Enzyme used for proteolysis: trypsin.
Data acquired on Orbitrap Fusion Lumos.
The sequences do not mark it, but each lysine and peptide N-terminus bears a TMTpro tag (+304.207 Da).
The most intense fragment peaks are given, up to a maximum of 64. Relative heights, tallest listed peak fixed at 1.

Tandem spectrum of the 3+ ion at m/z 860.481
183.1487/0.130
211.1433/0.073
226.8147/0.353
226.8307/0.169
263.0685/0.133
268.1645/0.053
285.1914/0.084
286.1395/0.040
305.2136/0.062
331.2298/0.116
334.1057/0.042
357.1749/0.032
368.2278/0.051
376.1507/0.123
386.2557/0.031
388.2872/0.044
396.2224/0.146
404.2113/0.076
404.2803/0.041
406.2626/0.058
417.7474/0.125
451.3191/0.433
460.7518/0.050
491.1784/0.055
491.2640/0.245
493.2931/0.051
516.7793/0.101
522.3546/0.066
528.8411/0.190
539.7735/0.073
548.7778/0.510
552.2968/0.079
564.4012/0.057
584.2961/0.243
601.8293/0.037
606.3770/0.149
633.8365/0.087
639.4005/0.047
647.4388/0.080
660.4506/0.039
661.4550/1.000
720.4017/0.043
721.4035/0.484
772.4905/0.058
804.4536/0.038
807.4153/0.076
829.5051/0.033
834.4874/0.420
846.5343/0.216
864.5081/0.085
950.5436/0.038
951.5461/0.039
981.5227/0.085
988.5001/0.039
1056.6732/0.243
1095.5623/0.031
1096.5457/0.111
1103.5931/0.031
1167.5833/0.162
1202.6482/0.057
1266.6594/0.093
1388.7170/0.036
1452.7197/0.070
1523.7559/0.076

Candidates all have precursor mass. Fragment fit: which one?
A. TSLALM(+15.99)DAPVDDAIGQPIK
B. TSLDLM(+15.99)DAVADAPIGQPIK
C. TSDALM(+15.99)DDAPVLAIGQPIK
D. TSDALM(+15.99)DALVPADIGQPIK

B, peptide TSLDLM(+15.99)DAVADAPIGQPIK. Matching b and y ions: 8 for A, 18 for B, 7 for C and 7 for D.

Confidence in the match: confident
Peak annotations: PI-CO internal (183.15), PI internal (211.14), M(+15.99)D internal (263.07), PIG internal (268.16), DAV internal (286.14), tag ion (305.21), y3^2+ (331.23), M(+15.99)DA internal (334.11), DAVA internal (357.17), DLM(+15.99) internal (376.15), PIGQ internal (396.22), b1 (406.26), y1 (451.32), DLM(+15.99)D internal (491.18), b2 (493.29), y7^2+ (528.84), y2 (564.40), b3 (606.38), y3 (661.46), b4 (721.40), y4-NH3 (772.49), y5-NH3 (829.51), b5 (834.49), y5 (846.53), b6 (981.52), y7 (1056.67), b7 (1096.55), b8-CH4SO (1103.59), b8 (1167.58), b9-CH4SO (1202.65), b9 (1266.66), b11-CH4SO (1388.72), b11 (1452.72), b12 (1523.76)